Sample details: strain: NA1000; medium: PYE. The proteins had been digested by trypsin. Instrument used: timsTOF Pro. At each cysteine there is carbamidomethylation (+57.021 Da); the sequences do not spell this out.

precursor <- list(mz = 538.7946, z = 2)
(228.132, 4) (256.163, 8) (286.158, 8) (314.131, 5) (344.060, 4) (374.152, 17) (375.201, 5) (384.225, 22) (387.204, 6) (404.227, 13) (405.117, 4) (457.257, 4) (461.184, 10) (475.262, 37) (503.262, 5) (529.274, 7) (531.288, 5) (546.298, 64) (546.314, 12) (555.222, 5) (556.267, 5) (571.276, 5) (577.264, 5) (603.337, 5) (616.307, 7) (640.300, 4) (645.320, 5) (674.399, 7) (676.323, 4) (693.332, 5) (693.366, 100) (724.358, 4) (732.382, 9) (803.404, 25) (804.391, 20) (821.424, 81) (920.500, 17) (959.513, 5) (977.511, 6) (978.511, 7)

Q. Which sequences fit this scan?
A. VGVQFAATQR
Certainty: secure

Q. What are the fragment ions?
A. 228.132 (internal VQ), 256.163 (b3), 375.201 (internal VQF), 384.225 (b4), 387.204 (y3-NH3), 404.227 (y3), 457.257 (y4-H2O), 475.262 (y4), 529.274 (y5-NH3), 531.288 (b5), 546.298 (y5), 693.366 (y6), 803.404 (y7-H2O), 804.391 (y7-NH3), 821.424 (y7), 920.500 (y8), 959.513 (y9-H2O), 977.511 (y9)

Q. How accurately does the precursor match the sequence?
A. We calculate m/z 538.7960, so the error is -2.6 ppm.

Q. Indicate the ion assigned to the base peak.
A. The ion y6 accounts for m/z 693.366: the last 6 residues (FAATQR), charge 1+.

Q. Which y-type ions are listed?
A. y3, y4, y5, y6, y7, y8 and y9.